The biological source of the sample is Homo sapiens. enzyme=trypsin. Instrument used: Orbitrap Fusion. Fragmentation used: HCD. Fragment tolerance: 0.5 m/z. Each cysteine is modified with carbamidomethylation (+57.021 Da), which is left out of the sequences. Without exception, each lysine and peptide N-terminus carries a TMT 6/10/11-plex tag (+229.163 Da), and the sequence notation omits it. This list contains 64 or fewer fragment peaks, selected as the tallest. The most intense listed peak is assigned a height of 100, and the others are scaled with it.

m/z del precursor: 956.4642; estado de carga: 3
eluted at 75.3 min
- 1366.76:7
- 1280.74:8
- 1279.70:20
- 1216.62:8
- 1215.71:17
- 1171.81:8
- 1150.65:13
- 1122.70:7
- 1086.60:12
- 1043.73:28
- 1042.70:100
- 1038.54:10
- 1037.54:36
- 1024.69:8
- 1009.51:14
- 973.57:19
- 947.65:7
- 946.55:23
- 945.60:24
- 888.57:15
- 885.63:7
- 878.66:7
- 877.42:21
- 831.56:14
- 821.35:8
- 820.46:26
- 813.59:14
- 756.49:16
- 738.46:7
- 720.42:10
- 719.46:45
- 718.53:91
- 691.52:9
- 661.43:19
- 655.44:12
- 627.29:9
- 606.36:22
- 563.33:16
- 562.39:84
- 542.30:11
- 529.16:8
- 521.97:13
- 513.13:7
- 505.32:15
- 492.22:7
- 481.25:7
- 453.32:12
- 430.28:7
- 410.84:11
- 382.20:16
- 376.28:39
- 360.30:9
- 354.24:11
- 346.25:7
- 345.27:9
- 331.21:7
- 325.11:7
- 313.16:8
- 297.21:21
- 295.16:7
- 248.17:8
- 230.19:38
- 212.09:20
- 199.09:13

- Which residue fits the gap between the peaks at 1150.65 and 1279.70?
  Delta = 129.05; match: glutamate (E) (residue mass 129.04).

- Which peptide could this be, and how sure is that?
  DM[+15.9949]NLTGCLESGGSEEPGGIGVGEK (prob. 99%)

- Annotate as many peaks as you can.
  331.21 (y4++), 345.27 (b1+), 376.28 (y1+), 410.84 (b5++), 492.22 (b2+), 505.32 (y2+), 521.97 (y9++), 562.39 (y3+), 563.33 (y3+ isotope), 606.36 (b3+), 661.43 (y4+), 718.53 (y5+), 813.59 (y6-H2O+), 820.46 (b5+), 821.35 (b5+ isotope), 831.56 (y6+), 877.42 (b6+), 888.57 (y7+), 945.60 (y8+), 1009.51 (a7+), 1037.54 (b7+), 1038.54 (b7+ isotope), 1042.70 (y9+), 1043.73 (y9+ isotope), 1150.65 (b8+), 1171.81 (y10+), 1279.70 (b9+), 1280.74 (b9+ isotope), 1366.76 (b10+)